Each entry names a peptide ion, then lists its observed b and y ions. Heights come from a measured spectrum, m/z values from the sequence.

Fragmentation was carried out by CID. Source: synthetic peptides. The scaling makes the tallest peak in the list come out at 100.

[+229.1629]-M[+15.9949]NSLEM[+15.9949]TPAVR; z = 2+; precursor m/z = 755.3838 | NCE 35
274.187(3) = y2
377.206(23) = b1
442.277(51) = y4
491.249(9) = b2
543.325(19) = y5
578.281(16) = b3
691.365(100) = b4
819.403(29) = y7
820.407(69) = b5
932.487(17) = y8
967.443(14) = b6
1019.519(17) = y9
1068.490(46) = b7
1133.562(37) = y10
1236.580(7) = b9
1335.649(31) = b10

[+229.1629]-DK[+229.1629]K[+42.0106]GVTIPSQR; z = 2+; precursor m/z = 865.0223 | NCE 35
303.178(1) = y2
345.197(10) = b1
390.210(1) = y3
487.262(47) = y4
514.298(3) = y9²⁺
565.353(11) = b6²⁺
600.346(13) = y5
621.895(8) = b7²⁺
670.421(3) = b8²⁺
692.927(100) = y10²⁺
701.394(15) = y6
702.455(14) = b2
713.937(2) = b9²⁺
777.966(8) = b10²⁺
800.462(8) = y7
857.484(20) = y8
872.561(8) = b3
929.582(8) = b4
1027.589(11) = y9
1028.651(23) = b5
1129.698(19) = b6
1242.782(35) = b7
1384.847(14) = y10
1426.867(2) = b9
1554.926(11) = b10

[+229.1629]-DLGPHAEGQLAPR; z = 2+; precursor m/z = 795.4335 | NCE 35
272.172(11) = y2
343.209(10) = y3
345.197(85) = b1
410.729(5) = b6²⁺
456.293(8) = y4
458.281(35) = b2
475.251(10) = b7²⁺
489.759(5) = y9²⁺
503.761(8) = b8²⁺
515.303(47) = b3
538.286(6) = y10²⁺
566.797(8) = y11²⁺
567.791(46) = b9²⁺
584.352(5) = y5
612.355(7) = b4
623.339(44) = y12²⁺
624.333(25) = b10²⁺
641.373(100) = y6
659.851(18) = b11²⁺
708.378(2) = b12²⁺
749.414(40) = b5
770.416(36) = y7
820.451(23) = b6
841.453(50) = y8
949.494(60) = b7
978.512(15) = y9
1006.516(6) = b8
1075.564(72) = y10
1132.586(88) = y11
1134.574(16) = b9
1245.670(73) = y12
1247.658(19) = b10
1318.695(29) = b11
1415.748(5) = b12

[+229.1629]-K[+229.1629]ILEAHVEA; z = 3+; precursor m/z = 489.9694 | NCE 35
219.098(2) = y2
318.166(4) = y3
384.698(92) = y7²⁺
471.823(43) = b4²⁺
507.342(30) = b5²⁺
526.262(6) = y5
575.871(100) = b6²⁺
625.405(55) = b7²⁺
1013.676(2) = b5

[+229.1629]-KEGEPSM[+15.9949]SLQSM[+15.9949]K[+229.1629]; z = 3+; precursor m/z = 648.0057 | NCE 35
305.675(2) = y3²⁺
369.704(10) = y4²⁺
376.276(23) = y1
385.716(2) = b5²⁺
426.247(8) = y5²⁺
429.232(2) = b6²⁺
469.763(7) = y6²⁺
487.308(6) = b2
502.750(19) = b7²⁺
523.311(27) = y2
543.280(7) = y7²⁺
544.329(5) = b3
546.266(20) = b8²⁺
586.796(4) = y8²⁺
602.808(100) = b9²⁺
610.343(64) = y3
635.323(73) = y9²⁺
666.837(72) = b10²⁺
673.372(48) = b4
699.844(1) = y10²⁺
710.353(30) = b11²⁺
728.355(4) = y11²⁺
738.402(46) = y4
770.425(1) = b5
783.871(27) = b12²⁺
792.876(2) = y12²⁺
851.486(4) = y5
857.457(5) = b6
938.518(14) = y6
1004.492(5) = b7
1091.524(4) = b8
1204.608(6) = b9

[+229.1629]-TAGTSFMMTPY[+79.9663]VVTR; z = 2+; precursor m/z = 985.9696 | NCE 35
331.218(8) = b1
375.235(4) = y3
402.255(18) = b2
458.220(4) = y7²⁺
459.276(9) = b3
474.303(4) = y4
560.324(16) = b4
589.261(2) = y9²⁺
647.356(18) = b5
706.311(2) = y11²⁺
717.333(43) = y5
785.346(4) = y13²⁺
794.425(28) = b6
814.386(83) = y6
820.864(4) = y14²⁺
915.434(72) = y7
925.465(52) = b7
1046.474(22) = y8
1056.506(45) = b8
1157.553(100) = b9
1177.515(22) = y9
1254.606(20) = b10
1324.583(15) = y10
1411.615(16) = y11
1497.636(2) = b11
1512.663(6) = y12
1569.684(10) = y13
1596.704(3) = b12
1640.721(7) = y14
1695.772(3) = b13
1796.820(7) = b14

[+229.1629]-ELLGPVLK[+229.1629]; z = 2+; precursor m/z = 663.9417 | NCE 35
343.244(1) = y4²⁺
359.213(42) = b1
376.276(32) = y1
428.297(2) = y6²⁺
472.297(58) = b2
489.360(24) = y2
585.381(87) = b3
588.428(3) = y3
642.402(51) = b4
685.481(47) = y4
742.502(100) = y5
838.524(12) = b6
855.586(45) = y6
951.608(18) = b7
968.671(26) = y7

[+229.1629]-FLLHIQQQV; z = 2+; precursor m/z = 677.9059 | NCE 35
370.736(5) = b4²⁺
374.203(3) = y3
377.239(1) = b1
427.279(3) = b5²⁺
490.323(4) = b2
491.308(16) = b6²⁺
502.262(3) = y4
555.337(44) = b7²⁺
603.407(12) = b3
615.346(4) = y5
619.366(100) = b8²⁺
740.466(20) = b4
752.405(7) = y6
853.550(27) = b5
865.489(2) = y7
981.608(20) = b6
1109.667(6) = b7

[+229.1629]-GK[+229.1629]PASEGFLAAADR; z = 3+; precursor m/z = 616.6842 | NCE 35
175.119(2) = y1
308.674(15) = y6²⁺
322.728(8) = b2²⁺
406.773(6) = b4²⁺
432.220(3) = y4
450.289(8) = b5²⁺
475.241(1) = y9²⁺
503.257(10) = y5
514.811(28) = b6²⁺
543.321(78) = b7²⁺
554.275(6) = y11²⁺
602.801(29) = y12²⁺
644.450(9) = b2
673.398(42) = b9²⁺
708.916(45) = b10²⁺
744.435(26) = b11²⁺
763.410(2) = y7
779.953(10) = b12²⁺
781.430(6) = y13²⁺
812.539(4) = b4
820.431(16) = y8
837.467(100) = b13²⁺
899.571(1) = b5
949.474(3) = y9
1036.506(5) = y10
1085.635(2) = b7
1107.543(2) = y11
1204.596(8) = y12
1232.704(2) = b8

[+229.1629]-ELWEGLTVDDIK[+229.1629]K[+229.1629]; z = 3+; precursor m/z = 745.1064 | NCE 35
359.213(21) = b1
367.270(4) = y2²⁺
376.276(20) = y1
423.812(100) = y3²⁺
472.297(20) = b2
481.326(72) = y4²⁺
538.839(9) = y5²⁺
588.374(16) = y6²⁺
638.897(9) = y7²⁺
658.376(14) = b3
695.440(7) = y8²⁺
723.950(41) = y9²⁺
733.534(10) = y2
787.419(21) = b4
788.472(19) = y10²⁺
844.440(8) = b5
846.618(7) = y3
881.511(20) = y11²⁺
929.522(19) = b12²⁺
938.053(31) = y12²⁺
957.524(12) = b6
961.645(7) = y4
1058.572(5) = b7
1076.672(7) = y5
1157.640(2) = b8
1175.740(3) = y6
1272.667(26) = b9
1276.788(4) = y7
1387.694(25) = b10
1389.872(2) = y8
1446.893(2) = y9
1500.778(1) = b11